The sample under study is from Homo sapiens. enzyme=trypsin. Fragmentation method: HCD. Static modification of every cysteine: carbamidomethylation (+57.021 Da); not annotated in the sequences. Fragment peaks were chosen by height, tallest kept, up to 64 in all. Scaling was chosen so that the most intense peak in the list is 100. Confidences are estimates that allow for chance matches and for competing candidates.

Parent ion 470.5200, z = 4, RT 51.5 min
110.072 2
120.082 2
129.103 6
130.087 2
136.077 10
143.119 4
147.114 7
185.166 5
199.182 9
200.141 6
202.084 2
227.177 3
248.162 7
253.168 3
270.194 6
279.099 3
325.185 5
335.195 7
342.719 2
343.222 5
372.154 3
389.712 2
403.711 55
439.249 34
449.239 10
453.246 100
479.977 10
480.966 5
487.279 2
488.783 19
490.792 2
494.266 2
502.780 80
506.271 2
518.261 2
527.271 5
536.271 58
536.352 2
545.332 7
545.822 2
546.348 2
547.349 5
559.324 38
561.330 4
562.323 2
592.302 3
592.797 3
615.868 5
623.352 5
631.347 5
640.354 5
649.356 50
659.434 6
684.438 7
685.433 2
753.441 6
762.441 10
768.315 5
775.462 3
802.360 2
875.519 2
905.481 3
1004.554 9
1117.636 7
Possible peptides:
1. LRPGHMNVVLILSNSTK	fairly confident, 90%
Modifications: none; Molecular formula: C82H143N25O23S; Calculated mass: 1878.0509 Da; Precursor mass error: -0.0 ppm; Cleavages seen: 12 of 16; Protein's organism: Homo sapiens; Precursor neutral mass: 1878.051 Da; Order taken from the database: L1-R2, P3-H5, M6-N7
Identified fragments:
110.072,imm H
129.103,y1-H2O
130.087,y1-NH3
147.114,y1
199.182,int LI-CO
202.084,int SN
227.177,int LI
248.162,y2
253.168,b2-NH3
270.194,b2
325.185,y6^2
335.195,y3
403.711,b7^2
449.239,y4
453.246,b8^2
494.266,b9-NH3^2
502.780,b9^2
518.261,y5-H2O
536.271,y5
559.324,b10^2
561.330,b5
615.868,b11^2
631.347,y6-H2O
649.356,y6
762.441,y7
875.519,y8
905.481,b8
1004.554,b9
1117.636,b10